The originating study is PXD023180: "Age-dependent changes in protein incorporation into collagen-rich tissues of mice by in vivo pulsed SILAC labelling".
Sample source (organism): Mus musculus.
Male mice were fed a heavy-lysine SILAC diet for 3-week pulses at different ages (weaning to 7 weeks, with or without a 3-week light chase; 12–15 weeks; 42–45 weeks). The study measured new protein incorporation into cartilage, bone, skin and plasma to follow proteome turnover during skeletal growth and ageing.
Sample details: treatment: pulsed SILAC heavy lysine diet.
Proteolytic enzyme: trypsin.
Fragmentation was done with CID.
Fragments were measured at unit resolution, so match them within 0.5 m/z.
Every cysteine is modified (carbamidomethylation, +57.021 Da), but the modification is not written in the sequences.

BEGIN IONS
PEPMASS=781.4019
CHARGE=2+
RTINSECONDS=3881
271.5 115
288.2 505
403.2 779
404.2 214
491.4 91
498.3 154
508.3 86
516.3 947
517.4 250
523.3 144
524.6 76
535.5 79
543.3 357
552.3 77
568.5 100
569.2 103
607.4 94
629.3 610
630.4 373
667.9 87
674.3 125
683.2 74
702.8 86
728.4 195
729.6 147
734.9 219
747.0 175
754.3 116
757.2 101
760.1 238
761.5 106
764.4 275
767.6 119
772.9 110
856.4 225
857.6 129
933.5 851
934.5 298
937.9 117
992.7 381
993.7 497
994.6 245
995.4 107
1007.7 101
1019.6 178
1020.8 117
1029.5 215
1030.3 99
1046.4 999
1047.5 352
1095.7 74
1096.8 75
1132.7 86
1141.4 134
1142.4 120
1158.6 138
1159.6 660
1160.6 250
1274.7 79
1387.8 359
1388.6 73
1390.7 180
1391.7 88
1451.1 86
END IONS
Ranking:
#1 (+43.01)-QNQEYQVLLDIR 90%
Modified residues: carbamylation on the N-terminus
Chemical formula: C67H108N20O23
Calculated mass: 1560.7896 Da
Precursor mass error: -0.2 ppm
Intensity explained: 61%
From protein: Keratin, type I cuticular Ha3-I (Krt33a, Q8K0Y2)
Location: 335-346
Species: Mus musculus
Ion assignments: b8 1046.4 | y4 516.3 | b7 933.5 | y3 403.2 | b9 1159.6 | y5 629.3 | y2 288.2 | b11 1387.8 | b4 543.3 | b8 13C 1047.5 | b7 13C 934.5 | y4 13C 517.4 | b9 13C 1160.6 | y7 856.4 | b8-NH3 1029.5 | y3 13C 404.2 | y6 728.4 | y11 1390.7 | y8 1019.6 | y4-H2O 498.3 | y8 13C 1020.8 | y11 13C 1391.7 | b10 1274.7 | b11 13C 1388.6